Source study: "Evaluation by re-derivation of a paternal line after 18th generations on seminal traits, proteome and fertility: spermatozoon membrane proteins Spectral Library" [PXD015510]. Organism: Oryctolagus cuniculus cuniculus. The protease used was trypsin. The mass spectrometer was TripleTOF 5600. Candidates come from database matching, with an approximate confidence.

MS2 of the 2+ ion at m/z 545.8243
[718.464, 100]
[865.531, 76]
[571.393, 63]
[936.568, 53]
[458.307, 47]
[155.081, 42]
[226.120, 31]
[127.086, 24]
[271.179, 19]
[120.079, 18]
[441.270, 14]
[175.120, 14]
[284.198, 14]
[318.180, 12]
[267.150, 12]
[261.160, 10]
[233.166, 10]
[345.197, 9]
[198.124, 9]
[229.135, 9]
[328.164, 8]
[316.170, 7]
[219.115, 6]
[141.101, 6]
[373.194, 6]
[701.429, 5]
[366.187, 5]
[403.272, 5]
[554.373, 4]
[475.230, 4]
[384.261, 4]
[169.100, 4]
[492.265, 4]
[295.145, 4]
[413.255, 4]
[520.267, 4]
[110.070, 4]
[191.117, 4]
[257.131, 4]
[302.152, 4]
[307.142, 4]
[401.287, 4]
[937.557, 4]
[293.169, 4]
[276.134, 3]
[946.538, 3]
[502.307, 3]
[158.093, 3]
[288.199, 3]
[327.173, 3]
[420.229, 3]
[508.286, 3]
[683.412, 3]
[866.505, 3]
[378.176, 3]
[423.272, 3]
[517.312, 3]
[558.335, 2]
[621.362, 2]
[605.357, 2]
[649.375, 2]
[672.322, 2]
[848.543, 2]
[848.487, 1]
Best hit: GPAFFLGLLR, 99%
Mods: none
Bonds covered: 9 of 9
Taxon: Oryctolagus cuniculus
Precursor neutral mass: 1089.634 Da
Order not shown by the fragments: none
Ion assignments: imm(F) (120.079) | a2 (127.086) | b2 (155.081) | y1-NH3 (158.093) | y1 (175.120) | int AF-CO (191.117) | a3 (198.124) | int AF (219.115) | b3 (226.120) | int FL-CO (233.166) | int FL (261.160) | int FF-CO (267.150) | y2-NH3 (271.179) | int LGL (284.198) | y2 (288.199) | int FF (295.145) | int FLG (318.180) | b4 (373.194) | y3-NH3 (384.261) | y3 (401.287) | y4 (458.307) | y9++ (517.312) | y5-NH3 (554.373) | y5 (571.393) | y6-NH3 (701.429) | y6 (718.464) | y7-NH3 (848.487) | y7 (865.531) | y8 (936.568)